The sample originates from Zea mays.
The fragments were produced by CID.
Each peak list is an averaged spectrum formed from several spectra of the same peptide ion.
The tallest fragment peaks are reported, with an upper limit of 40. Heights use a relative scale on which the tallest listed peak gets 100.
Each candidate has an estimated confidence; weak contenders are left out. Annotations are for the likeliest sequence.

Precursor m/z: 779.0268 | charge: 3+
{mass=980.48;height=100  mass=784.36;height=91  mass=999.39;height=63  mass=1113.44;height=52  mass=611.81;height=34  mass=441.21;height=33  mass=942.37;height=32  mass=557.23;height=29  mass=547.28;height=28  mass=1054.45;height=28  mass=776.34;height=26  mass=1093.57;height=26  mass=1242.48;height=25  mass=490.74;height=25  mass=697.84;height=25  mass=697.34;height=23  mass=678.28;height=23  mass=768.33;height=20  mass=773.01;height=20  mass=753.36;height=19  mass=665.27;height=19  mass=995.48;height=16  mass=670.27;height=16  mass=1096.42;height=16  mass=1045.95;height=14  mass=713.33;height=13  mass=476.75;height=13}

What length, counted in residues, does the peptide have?
The peptide is 20 residues long.

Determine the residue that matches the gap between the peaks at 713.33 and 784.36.
Difference 71.03, in line with alanine (A) (residue mass 71.04).

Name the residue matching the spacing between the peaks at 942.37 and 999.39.
They sit 57.02 apart, and that matches glycine (G) (residue mass 57.02).

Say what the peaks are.
665.27 [y5]; 942.37 [y7 +YN]; 999.39 [y8 +G]; 1113.44 [y9 +N]; 1242.48 [y10 +E]; 678.28 [y11^2 +L]; 776.34 [y13^2 +PV]; 1054.45 [y18^2]; 713.33 [b6]; 784.36 [b7 +A]; 441.21 [b8^2 +P]; 980.48 [b9 +V]; 490.74 [b9^2]; 1093.57 [b10 +L]; 547.28 [b10^2]; 611.81 [b11^2 +E]; 697.34 [b13^2 +NG]; 1096.42 [y9-17]; 1045.95 [y18-17^2]; 773.01 [p-18^3]; 697.84 [b13^2+i]

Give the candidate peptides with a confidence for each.
1. NIFSHNAPVLENGYNEEEMK, 0.99

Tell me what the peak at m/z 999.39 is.
The signal at m/z 999.39 corresponds to y8, namely the last 8 residues (GYNEEEMK), charge 1+.

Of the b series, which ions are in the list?
b6, b7, b8, b9, b10, b11 and b13.